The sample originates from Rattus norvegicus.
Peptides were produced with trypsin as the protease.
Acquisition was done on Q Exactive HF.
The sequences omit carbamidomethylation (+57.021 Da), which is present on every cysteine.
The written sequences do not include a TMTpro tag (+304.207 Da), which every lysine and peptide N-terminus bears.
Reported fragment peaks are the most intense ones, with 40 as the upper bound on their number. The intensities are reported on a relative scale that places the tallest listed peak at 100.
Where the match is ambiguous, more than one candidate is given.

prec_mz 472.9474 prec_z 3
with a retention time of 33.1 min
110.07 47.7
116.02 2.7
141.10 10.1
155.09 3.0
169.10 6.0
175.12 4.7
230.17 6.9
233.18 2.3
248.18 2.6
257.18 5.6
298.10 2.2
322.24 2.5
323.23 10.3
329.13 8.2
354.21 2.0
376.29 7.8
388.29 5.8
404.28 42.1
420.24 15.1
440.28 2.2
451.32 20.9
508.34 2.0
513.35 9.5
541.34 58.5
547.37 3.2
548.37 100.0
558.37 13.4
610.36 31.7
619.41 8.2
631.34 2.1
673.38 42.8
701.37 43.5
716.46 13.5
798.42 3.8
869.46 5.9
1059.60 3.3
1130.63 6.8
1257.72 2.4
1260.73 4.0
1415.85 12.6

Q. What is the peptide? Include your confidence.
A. VHCPAPK, near certain, 99%

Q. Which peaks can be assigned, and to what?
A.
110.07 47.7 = Imm-H
116.02 2.7 = ?
141.10 10.1 = PA-CO internal
155.09 3.0 = ?
169.10 6.0 = PA internal
175.12 4.7 = ?
230.17 6.9 = ?
233.18 2.3 = ?
248.18 2.6 = ?
257.18 5.6 = ?
298.10 2.2 = HC internal
322.24 2.5 = ?
323.23 10.3 = ?
329.13 8.2 = CPA internal
354.21 2.0 = ?
376.29 7.8 = a1
388.29 5.8 = ?
404.28 42.1 = b1
420.24 15.1 = ?
440.28 2.2 = ?
451.32 20.9 = y1
508.34 2.0 = ?
513.35 9.5 = a2
541.34 58.5 = b2
547.37 3.2 = ?
548.37 100.0 = y2
558.37 13.4 = ?
610.36 31.7 = ?
619.41 8.2 = y3
631.34 2.1 = ?
673.38 42.8 = a3
701.37 43.5 = b3
716.46 13.5 = y4
798.42 3.8 = b4
869.46 5.9 = b5
1059.60 3.3 = ?
1130.63 6.8 = ?
1257.72 2.4 = ?
1260.73 4.0 = ?
1415.85 12.6 = ?

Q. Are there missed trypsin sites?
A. None were missed.

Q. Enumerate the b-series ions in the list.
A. b1, b2, b3, b4 and b5.